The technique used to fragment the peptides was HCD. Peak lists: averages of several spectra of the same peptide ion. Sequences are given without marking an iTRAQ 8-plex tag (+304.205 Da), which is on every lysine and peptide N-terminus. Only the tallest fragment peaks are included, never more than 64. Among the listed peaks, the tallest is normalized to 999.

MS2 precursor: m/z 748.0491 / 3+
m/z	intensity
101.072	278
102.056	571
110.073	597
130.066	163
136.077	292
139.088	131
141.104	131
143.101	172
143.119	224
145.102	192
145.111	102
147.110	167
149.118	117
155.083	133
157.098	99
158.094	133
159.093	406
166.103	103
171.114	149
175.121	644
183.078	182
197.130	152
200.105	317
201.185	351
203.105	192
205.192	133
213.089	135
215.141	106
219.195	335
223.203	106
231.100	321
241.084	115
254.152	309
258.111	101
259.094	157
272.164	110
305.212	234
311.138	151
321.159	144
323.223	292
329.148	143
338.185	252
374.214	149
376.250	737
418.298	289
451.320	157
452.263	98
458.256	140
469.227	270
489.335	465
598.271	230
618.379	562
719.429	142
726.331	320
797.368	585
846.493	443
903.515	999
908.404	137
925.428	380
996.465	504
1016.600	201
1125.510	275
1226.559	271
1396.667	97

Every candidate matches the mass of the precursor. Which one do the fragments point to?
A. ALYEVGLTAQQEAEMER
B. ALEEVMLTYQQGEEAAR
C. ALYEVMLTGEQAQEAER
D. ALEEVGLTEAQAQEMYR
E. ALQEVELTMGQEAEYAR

D, that is, ALEEVGLTEAQAQEMYR.

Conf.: secure, 99%
Ion assignments: {"immonium Q": 101.072, "immonium E": 102.056, "immonium Y": 136.077, "internal GL-CO": 143.119, "internal VG": 157.098, "y1-NH3+": 158.094, "internal GL": 171.114, "y1+": 175.121, "internal LT-H2O": 197.130, "internal AQ": 200.105, "internal TE-CO": 203.105, "internal TE-H2O": 213.089, "internal LT": 215.141, "internal TE": 231.100, "internal EE-H2O": 241.084, "internal GLT-H2O": 254.152, "internal QE": 258.111, "internal EE": 259.094, "internal GLT": 272.164, "whole tag": 305.212, "internal EAQ-H2O": 311.138, "y2-NH3+": 321.159, "internal EAQ": 329.148, "y2+": 338.185, "b1+": 376.250, "y3+": 469.227, "b2+": 489.335, "y4+": 598.271, "b3+": 618.379, "y5+": 726.331, "y6+": 797.368, "b5+": 846.493, "b6+": 903.515, "y7-NH3+": 908.404, "y7+": 925.428, "y8+": 996.465, "b7+": 1016.600, "y9+": 1125.510, "y10+": 1226.559, "y12+": 1396.667}